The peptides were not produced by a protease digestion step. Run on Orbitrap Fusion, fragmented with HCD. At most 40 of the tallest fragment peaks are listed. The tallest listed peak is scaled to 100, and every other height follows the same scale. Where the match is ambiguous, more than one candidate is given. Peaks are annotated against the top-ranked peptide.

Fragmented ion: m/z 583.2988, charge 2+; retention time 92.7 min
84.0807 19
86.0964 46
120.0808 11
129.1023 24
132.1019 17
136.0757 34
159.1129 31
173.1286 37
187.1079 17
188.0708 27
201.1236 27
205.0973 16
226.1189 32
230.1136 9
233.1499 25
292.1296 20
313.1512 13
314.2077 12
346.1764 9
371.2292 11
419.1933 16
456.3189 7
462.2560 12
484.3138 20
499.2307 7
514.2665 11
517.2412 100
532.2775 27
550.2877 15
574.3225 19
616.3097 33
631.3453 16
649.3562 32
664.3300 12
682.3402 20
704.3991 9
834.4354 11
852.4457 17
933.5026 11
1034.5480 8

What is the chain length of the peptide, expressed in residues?
10 residues.

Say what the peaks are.
86.0964 L/I immonium
136.0757 Y immonium
159.1129 a2+
187.1079 b2+
205.0973 y1+
226.1189 internal PQ
292.1296 y2+
313.1512 internal PQS
419.1933 b4-H2O+
499.2307 y4-H2O+
517.2412 y4+
532.2775 b5-H2O+
550.2877 b5+
616.3097 y5+
631.3453 b6-H2O+
649.3562 b6+

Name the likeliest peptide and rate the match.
{"SVYSIVPQSW": 0.99}
Probably mixed in: SLIGLGYTQTL [z=2] - y1+ 132.1019, b2+ 201.1236, y2+ 233.1499, b3+ 314.2077, b4+ 371.2292, y4+ 462.2560, b5+ 484.3138, y6+ 682.3402, b7+ 704.3991, y8+ 852.4457, b9+ 933.5026, b10+ 1034.5480